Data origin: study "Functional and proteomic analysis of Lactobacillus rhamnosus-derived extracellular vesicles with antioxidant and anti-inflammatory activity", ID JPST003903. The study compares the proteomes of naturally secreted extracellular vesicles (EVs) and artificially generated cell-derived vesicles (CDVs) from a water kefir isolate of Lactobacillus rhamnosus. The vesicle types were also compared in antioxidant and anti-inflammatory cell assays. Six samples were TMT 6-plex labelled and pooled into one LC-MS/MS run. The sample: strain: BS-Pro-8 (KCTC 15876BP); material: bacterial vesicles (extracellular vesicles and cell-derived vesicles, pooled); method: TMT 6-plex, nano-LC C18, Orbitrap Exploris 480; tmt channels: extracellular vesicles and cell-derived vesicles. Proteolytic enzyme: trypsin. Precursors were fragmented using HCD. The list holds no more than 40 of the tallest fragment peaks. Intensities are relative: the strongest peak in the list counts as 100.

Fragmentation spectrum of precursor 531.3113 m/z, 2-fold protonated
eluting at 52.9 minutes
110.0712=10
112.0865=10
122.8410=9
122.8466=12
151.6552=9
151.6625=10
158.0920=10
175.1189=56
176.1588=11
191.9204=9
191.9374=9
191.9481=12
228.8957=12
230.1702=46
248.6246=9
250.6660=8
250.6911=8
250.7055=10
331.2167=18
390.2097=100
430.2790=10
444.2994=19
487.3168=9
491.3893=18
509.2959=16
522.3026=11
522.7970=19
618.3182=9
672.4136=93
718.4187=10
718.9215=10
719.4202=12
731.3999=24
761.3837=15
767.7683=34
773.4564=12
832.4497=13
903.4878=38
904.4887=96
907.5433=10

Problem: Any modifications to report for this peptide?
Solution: Yes. Reportable: a TMT 6/10/11-plex tag on the N-terminus.

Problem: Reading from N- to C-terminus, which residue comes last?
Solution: R, that is, arginine.

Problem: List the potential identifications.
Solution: {"[+229.1629]-TLIDTNR": "98%"}

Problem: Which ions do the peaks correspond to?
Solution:
175.1189: y1
390.2097: y3
618.3182: y5
731.3999: y6
331.2167: b1
444.2994: b2
672.4136: b4
773.4564: b5
158.0920: y1-NH3
522.3026: prec-H2O^2
522.7970: prec-NH3^2
112.0865: immonium R-NH3
230.1702: cleaved tag